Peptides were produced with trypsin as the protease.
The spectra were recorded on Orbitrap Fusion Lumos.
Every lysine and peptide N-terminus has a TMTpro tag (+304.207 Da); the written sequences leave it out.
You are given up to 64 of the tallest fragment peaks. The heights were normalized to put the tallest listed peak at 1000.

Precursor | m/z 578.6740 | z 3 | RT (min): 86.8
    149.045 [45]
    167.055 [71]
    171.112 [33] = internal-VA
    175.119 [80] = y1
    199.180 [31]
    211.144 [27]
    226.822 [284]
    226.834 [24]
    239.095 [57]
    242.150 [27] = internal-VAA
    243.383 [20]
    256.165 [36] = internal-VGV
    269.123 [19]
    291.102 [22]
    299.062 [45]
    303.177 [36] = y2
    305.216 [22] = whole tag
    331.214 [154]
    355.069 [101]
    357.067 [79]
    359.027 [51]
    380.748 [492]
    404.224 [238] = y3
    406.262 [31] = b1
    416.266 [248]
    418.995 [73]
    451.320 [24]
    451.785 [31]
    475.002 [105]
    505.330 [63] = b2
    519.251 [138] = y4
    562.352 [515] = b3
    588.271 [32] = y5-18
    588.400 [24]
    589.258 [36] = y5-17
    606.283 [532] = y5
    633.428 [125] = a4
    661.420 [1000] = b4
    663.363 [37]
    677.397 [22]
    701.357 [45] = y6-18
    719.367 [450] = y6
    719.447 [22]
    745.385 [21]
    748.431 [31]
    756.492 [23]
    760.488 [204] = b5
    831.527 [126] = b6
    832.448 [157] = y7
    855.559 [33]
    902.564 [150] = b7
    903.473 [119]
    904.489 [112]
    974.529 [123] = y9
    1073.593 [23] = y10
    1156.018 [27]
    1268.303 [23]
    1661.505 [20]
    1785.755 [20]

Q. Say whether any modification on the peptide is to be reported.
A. Negative.

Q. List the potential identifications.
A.
* TVGVVAALLSDTQR: 99%

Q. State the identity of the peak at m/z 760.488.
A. At m/z 760.488: b5, corresponding to the first 5 residues (TVGVV), charge 1+.

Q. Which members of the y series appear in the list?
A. y1, y2, y3, y4, y5, y6, y7, y9 and y10.

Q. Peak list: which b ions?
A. b1, b2, b3, b4, b5, b6 and b7.

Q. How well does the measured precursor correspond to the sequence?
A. Calculated m/z 578.6742 implies an error of -0.4 ppm.